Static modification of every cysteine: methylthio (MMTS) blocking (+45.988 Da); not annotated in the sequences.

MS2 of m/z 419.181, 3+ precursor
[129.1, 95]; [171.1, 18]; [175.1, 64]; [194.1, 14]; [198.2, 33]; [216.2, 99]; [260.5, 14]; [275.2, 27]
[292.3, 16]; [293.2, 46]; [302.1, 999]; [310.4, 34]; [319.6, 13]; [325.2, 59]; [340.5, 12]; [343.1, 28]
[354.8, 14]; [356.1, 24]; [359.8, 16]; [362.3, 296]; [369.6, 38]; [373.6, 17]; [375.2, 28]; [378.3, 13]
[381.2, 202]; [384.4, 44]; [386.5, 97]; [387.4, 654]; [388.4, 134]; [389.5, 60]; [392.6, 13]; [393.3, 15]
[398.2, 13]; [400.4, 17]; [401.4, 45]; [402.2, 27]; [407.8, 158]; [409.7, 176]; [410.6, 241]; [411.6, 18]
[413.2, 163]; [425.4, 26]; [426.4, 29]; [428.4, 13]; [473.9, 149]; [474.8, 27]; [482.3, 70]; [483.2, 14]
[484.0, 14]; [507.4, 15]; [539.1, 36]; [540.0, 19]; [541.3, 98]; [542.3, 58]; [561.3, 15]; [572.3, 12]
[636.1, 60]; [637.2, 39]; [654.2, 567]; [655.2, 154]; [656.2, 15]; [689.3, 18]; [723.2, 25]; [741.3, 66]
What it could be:
* DGHDGGDSKPDR, very strong, 99%
Modified residues: none; Bond coverage: 7 of 11; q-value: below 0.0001; From protein: Hyaluronan/mRNA-binding protein domain-containing protein (BEMITA_LOCUS2887, A0A9P0EXT2); Position in protein: 145-156; Species: Bemisia tabaci; Measured neutral mass: 1254.521 Da; Stretches of unproven order: G2-H3, D4-G5, K9-D11
Peak assignments:
| m/z | ion |
|---|---|
| 175.1 | y1 |
| 302.1 | y5^2 |
| 473.9 | y9^2 |
| 381.2 | y11^3 |
| 482.3 | b5 |
| 539.1 | b6 |
| 654.2 | b7 |
| 741.3 | b8 |
| 541.3 | b11^2 |
| 723.2 | b8-H2O |
| 362.3 | b8-H2O^2 or y10^3 |
| 387.4 | y3 or y7^2 |
| 413.2 | precursor-H2O^3 |
| 483.2 | b5 M+1 |
| 655.2 | b7 M+1 |

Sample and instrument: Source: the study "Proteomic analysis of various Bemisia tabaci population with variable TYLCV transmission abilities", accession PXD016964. Organism of origin: Bemisia tabaci. Recorded for this sample: material: whole adult insects; medium: cotton seedlings. The sample was digested using trypsin. MS/MS acquired on LTQ Orbitrap Velos. Fragment masses are of low resolution, good to about 0.5 m/z.